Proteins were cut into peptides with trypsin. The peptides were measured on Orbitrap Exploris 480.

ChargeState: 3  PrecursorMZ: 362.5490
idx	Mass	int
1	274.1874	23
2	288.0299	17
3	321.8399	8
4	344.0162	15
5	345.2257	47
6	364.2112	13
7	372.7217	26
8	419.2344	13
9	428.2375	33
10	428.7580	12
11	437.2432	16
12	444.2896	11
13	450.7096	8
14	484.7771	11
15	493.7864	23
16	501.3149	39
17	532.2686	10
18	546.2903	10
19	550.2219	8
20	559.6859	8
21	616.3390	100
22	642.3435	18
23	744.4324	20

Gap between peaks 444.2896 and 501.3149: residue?
Spacing 57.0253 -> glycine (G), residue mass 57.0215.

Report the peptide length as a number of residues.
It contains 11 residues.

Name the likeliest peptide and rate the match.
LVGLSDGVAVR (0.99)

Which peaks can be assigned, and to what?
* 616.3390 = y6
* 345.2257 = y3
* 501.3149 = y5
* 428.2375 = y9-18^2
* 274.1874 = y2
* 642.3435 = b7
* 437.2432 = y9^2
* 444.2896 = y4

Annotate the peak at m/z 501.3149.
For m/z 501.3149, the assignment is y5: the last 5 residues (GVAVR), charge 1+.

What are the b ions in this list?
b7.